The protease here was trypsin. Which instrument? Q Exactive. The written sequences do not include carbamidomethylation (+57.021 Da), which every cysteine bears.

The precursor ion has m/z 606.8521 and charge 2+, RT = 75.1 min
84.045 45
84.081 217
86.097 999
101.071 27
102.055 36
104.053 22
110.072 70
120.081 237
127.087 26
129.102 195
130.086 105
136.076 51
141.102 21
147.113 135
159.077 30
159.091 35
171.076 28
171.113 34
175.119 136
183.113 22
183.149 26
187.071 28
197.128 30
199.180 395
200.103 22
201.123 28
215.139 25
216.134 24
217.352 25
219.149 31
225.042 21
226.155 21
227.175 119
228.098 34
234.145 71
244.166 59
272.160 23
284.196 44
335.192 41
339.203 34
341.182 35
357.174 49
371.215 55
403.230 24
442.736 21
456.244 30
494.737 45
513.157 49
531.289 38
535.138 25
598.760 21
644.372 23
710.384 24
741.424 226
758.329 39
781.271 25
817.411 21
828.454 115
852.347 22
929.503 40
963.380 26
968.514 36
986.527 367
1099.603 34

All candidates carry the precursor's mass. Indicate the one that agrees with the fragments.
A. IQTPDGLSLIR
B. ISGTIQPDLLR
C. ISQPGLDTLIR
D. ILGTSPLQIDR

(D)
Number of matched b and y ions: 2 for A, 5 for B, 3 for C and 12 for D.

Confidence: very strong
Annotated peaks: 175.119 y1; 403.230 y3; 531.289 y4; 644.372 y5; 741.424 y6; 371.215 y6(2+); 828.454 y7; 929.503 y8; 986.527 y9; 1099.603 y10; 227.175 b2; 284.196 b3; 968.514 y9-18; 199.180 a2; 159.077 int. GT; 171.113 int. LG; 272.160 int. LGT; 339.203 int. PLQ; 357.174 int. QID; 84.045 imm(Q-17); 86.097 imm(L/I); 101.071 imm(Q)